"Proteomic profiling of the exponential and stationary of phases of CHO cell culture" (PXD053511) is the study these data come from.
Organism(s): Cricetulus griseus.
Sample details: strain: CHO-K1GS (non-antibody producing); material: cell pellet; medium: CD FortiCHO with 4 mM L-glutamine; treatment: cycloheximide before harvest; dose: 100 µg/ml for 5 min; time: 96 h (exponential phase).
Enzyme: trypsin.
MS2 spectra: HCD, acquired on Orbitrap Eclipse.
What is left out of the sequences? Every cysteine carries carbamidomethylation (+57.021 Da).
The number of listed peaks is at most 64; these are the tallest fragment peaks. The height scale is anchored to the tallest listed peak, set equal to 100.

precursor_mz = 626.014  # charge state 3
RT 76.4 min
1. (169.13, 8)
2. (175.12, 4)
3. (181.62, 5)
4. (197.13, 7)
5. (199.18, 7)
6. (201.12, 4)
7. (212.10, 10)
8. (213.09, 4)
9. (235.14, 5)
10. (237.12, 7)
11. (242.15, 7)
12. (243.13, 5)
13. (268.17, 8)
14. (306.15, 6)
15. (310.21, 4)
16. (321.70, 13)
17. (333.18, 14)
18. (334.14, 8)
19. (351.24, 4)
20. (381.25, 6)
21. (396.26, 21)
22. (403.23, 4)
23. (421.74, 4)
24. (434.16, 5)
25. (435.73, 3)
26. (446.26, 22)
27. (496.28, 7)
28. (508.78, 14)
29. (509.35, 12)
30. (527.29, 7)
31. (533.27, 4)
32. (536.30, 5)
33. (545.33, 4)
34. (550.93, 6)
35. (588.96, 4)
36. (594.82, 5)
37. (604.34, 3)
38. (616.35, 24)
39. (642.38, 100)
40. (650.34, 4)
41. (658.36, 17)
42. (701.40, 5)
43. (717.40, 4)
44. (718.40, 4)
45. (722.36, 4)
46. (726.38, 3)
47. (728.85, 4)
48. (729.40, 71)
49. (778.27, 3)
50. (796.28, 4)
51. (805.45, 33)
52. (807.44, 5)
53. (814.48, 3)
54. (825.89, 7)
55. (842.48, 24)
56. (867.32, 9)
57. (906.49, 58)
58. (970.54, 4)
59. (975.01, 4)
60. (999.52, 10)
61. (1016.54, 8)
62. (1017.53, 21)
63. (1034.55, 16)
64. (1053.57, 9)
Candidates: {"[+42.0106]-AGYKPVAIQTYPVLGEK": "firm"}
Modifications: acetylation on the N-terminus
Elemental formula: C88H138N20O25
Share of listed intensity explained: 74%
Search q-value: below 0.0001
Taxon: Cricetulus griseus
Observed mass: 1875.020 Da
Interpreted peaks: 333.18 is y3 | 446.26 is y4 | 545.33 is y5 | 642.38 is y6 | 321.70 is y6(2+) | 805.45 is y7 | 403.23 is y7(2+) | 906.49 is y8 | 1034.55 is y9 | 334.14 is b3 | 658.36 is b6 | 729.40 is b7 | 842.48 is b8 | 421.74 is b8(2+) | 970.54 is b9 | 536.30 is b10(2+) | 1016.54 is y9-H2O | 1017.53 is y9-NH3 | 508.78 is y9-H2O(2+) | 1053.57 is b10-H2O | 527.29 is b10-H2O(2+) | 306.15 is a3 | 701.40 is a7 | 814.48 is a8 | 169.13 is internal PV-CO | 197.13 is internal PV | 242.15 is internal IQ | 268.17 is internal PVA | 310.21 is internal PVL | 381.25 is internal PVAI | 396.26 is internal KPVA | 496.28 is internal PVLGE